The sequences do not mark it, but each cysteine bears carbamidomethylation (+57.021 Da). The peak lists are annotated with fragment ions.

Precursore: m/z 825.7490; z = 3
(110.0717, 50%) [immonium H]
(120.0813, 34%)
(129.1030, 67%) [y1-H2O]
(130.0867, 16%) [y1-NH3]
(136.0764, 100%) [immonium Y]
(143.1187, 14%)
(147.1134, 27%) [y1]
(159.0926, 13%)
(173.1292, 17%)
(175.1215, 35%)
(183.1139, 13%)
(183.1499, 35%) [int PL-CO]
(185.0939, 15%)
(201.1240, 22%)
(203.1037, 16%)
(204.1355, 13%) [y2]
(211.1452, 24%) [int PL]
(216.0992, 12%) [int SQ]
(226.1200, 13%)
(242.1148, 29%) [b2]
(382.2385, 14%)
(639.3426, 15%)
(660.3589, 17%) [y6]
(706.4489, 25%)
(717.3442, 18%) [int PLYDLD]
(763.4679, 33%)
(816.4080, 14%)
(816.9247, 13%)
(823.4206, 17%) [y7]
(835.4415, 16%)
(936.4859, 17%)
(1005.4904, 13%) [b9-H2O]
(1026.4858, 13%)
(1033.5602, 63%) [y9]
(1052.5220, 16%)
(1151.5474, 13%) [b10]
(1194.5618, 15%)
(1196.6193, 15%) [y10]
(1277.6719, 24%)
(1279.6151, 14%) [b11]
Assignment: [+42.0106]-AQQIHSQTSQQYPLYDLDLGK
Confidence in the match: doubtful
Alternative assignments: n/a
Measured neutral mass: 2474.225 Da

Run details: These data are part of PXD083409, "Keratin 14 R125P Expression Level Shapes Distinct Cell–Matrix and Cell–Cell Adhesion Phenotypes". The sample was sourced from Homo sapiens. The study asks how the expression level of the dominant keratin 14 R125P mutation, which causes epidermolysis bullosa simplex, reshapes the adhesome and matrisome. Integrin adhesion complexes were isolated from isogenic human keratinocyte lines expressing defined ratios of wild-type and mutant K14 and quantified by label-free spectral-count proteomics. Sample details: material: integrin adhesion complexes from keratinocytes; time: 72 h culture; extract: DTBP-crosslinked integrin adhesion complex isolation, in-gel trypsin digestion. Digestion enzyme: trypsin. The peptides were measured on Q Exactive HF.